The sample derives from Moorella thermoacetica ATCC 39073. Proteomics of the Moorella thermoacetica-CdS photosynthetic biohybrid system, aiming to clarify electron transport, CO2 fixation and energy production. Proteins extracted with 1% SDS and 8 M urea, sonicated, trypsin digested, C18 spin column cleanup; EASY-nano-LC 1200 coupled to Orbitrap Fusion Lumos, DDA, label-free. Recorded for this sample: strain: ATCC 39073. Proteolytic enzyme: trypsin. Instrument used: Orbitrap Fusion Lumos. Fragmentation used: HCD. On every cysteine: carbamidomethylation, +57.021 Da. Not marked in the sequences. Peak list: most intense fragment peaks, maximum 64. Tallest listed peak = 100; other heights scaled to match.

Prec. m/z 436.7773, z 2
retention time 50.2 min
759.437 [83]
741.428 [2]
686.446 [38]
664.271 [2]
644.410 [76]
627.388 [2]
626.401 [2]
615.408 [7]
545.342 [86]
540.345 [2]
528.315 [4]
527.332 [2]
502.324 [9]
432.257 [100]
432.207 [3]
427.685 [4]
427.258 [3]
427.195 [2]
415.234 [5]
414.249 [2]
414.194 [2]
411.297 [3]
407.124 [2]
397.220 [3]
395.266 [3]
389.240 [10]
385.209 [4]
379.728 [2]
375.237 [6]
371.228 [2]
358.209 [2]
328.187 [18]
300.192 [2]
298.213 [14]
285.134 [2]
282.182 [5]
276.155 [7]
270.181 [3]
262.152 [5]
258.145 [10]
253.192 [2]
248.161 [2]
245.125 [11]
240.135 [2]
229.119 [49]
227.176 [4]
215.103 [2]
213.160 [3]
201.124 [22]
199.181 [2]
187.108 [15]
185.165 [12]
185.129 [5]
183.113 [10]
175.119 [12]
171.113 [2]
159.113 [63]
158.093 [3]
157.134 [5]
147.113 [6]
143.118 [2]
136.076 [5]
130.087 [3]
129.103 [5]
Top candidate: SVALLLEK
Chance of being right: 99%
Modifications: none
Error: +2.5 ppm
Backbone bonds with an ion: 6 of 7
Labelled peaks:
159.11 a(2)
686.45 y(6)
187.11 b(2)
298.21 int(ALL)
389.24 y(3)
258.15 b(3)
502.32 y(4)
276.16 y(2)
615.41 y(5)
147.11 y(1)
129.10 y(1)-H2O
130.09 y(1)-NH3
411.30 int(ALLL)
371.23 b(4)
240.14 b(3)-H2O
Further peaks fit a co-eluting peptide: IDVIGISR/2 at m/z 436.76, with y(1) 175.12, b(2) 229.12, y(2) 262.15, b(3) 328.19, y(3) 375.24, y(4) 432.26, y(5) 545.34, y(6) 644.41, y(7) 759.44